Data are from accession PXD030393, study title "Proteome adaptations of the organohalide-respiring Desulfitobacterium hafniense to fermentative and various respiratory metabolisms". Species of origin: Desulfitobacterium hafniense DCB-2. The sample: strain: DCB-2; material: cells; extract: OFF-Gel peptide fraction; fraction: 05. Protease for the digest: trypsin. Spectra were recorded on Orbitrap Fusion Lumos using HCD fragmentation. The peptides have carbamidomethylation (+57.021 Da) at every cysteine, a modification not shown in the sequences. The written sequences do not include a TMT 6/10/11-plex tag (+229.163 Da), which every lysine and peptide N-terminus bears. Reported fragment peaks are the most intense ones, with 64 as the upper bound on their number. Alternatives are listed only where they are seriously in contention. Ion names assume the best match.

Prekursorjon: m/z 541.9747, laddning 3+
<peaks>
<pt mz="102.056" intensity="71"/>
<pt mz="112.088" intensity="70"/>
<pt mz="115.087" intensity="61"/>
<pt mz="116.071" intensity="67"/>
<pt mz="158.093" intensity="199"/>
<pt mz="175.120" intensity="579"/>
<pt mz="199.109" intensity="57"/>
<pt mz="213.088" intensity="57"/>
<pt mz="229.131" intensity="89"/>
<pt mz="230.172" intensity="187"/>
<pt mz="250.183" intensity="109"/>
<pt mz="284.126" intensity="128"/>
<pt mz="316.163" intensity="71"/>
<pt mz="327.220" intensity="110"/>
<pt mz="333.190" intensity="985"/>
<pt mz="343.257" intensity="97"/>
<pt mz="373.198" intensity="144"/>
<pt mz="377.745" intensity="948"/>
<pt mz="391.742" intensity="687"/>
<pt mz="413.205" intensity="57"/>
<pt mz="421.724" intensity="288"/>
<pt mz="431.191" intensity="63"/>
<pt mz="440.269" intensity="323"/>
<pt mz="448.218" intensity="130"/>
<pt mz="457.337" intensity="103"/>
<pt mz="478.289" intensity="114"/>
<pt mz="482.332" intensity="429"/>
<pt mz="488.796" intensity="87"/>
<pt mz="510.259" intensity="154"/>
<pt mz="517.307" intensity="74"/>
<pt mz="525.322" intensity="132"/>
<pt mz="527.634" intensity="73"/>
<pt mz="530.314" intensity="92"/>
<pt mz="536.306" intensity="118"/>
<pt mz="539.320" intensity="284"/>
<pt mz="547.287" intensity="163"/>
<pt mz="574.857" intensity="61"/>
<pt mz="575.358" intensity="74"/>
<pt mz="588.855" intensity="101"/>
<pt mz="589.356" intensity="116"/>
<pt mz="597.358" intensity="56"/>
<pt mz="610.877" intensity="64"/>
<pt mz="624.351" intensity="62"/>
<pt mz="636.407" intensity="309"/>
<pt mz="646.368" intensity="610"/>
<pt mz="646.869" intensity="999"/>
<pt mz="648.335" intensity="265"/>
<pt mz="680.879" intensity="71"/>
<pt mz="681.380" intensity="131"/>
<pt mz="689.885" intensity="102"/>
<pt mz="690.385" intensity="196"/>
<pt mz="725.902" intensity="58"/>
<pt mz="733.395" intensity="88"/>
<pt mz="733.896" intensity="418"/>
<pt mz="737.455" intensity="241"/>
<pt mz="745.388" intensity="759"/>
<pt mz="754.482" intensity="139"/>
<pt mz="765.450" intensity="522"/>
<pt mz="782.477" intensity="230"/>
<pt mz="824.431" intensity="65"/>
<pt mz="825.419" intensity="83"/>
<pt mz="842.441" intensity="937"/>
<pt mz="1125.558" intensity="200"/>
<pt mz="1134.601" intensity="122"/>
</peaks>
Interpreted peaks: 333.19 is y3 | 842.44 is y8 | 745.39 is y7 | 391.74 is b5^2 | 646.37 is b10^2 | 175.12 is y1 | 765.45 is b5-NH3 | 482.33 is b2-NH3 | 440.27 is b6^2 | 636.41 is b4-NH3 | 421.72 is y8^2 | 539.32 is b8^2 | 648.34 is y6 | 782.48 is b5 | 1125.56 is y11 | 158.09 is y1-NH3 | 230.17 is intact tag | 547.29 is y5 | 510.26 is internal PPTVD | 373.20 is y7^2 | 754.48 is a5 | 448.22 is y4 | 284.13 is internal PGE | 589.36 is b9^2+i | 327.22 is b4^2 | 250.18 is b2^2 | 689.89 is b11^2 | 588.86 is b9^2 | 343.26 is b1 | 530.31 is b8-H2O^2 | 229.13 is y2-NH3 | 488.80 is b7^2 | 825.42 is y8-NH3 | 102.06 is E immonium | 680.88 is b11-H2O^2 | 316.16 is y3-NH3 | 112.09 is R-NH3 immonium | 824.43 is y8-H2O | 431.19 is y4-NH3 | 199.11 is internal PT | 413.21 is internal PTVD
Sequence: LRPGEPPTVDSAR
How sure: 99%
PTMs: only the fixed ones
Chemical formula: C67[13C]4H119N20[15N]O22
Calculated monoisotopic mass: 1622.8943 Da
Cleavages seen: 11 of 12
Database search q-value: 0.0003
Source protein: DNA-directed RNA polymerase subunit beta (rpoB, B8G1V8)
Location: 238-250
Taxon: Desulfitobacterium hafniense
Precursor neutral mass: 1622.902 Da